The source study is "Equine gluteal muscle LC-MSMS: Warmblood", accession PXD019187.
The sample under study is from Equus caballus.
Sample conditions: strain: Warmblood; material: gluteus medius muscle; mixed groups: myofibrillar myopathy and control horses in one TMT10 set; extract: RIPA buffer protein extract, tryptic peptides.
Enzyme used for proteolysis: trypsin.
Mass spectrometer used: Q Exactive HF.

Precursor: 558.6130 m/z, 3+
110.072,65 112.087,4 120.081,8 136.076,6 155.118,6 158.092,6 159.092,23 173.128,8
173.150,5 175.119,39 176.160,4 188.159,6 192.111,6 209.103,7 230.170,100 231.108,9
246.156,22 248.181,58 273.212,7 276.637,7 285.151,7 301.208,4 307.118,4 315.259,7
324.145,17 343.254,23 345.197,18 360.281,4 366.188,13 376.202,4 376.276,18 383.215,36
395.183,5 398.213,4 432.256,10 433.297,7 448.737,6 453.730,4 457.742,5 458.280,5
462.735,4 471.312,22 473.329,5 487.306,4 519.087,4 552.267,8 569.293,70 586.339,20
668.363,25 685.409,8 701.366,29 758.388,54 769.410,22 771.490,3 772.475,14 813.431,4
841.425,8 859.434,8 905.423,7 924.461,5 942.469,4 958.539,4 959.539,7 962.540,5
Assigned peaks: 230.170 [intact tag]; 569.293 [y4]; 110.072 [immonium H]; 758.388 [b5]; 175.119 [y1]; 383.215 [y3]; 701.366 [b4]; 668.363 [y5]; 159.092 [immonium W]; 343.254 [b1]; 769.410 [y6]; 246.156 [y2]; 471.312 [b2]; 586.339 [b3]; 324.145 [internal WH]; 366.188 [y3-17]; 552.267 [y4-17]; 841.425 [b6-64]; 285.151 [y4^2]; 315.259 [a1]; 905.423 [b6]; 209.103 [internal HA]; 276.637 [y4-17^2]; 192.111 [y3^2]; 158.092 [y1-17]; 395.183 [internal WHA]; 376.202 [y6-18^2]; 942.469 [b7-64]; 112.087 [immonium R-17]
Candidates, best first:
1) (tmt)-LQDDGM(ox)TVWHAR, 99%
Mods: a TMT 6/10/11-plex tag on the N-terminus and oxidation on M6 | Formula: C69[13C]4H113N20[15N]O22S | Calculated monoisotopic mass: 1672.8194 Da | Precursor error: -1.3 ppm | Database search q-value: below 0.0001 | Organism: Equus caballus | Precursor neutral mass: 1672.817 Da | Residues the ladder does not order: none